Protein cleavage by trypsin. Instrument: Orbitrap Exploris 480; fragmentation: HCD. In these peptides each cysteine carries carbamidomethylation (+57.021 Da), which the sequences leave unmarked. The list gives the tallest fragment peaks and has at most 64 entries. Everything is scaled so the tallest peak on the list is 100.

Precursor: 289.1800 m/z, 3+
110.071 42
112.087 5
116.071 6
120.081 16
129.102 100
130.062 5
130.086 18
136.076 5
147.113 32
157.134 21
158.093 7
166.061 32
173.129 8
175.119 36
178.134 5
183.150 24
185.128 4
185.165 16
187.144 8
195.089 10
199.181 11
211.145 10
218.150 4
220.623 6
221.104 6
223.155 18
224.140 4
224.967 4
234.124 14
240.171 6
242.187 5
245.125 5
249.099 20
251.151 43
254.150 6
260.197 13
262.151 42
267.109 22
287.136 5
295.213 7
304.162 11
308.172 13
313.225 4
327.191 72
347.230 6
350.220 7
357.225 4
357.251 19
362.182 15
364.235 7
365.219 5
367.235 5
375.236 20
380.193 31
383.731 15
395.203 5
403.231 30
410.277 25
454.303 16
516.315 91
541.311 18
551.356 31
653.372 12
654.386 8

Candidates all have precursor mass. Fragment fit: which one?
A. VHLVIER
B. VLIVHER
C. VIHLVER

Choice C (VIHLVER). Count of matched b and y ions: 5 for A, 5 for B and 8 for C.

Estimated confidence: secure, 99%
Identified fragments:
175.119  y1
304.162  y2
403.231  y3
516.315  y4
653.372  y5
327.191  y5++
383.731  y6++
350.220  b3
158.093  y1-NH3
287.136  y2-NH3
185.165  a2
364.235  internal-IHL
110.071  immonium H
112.087  immonium R-NH3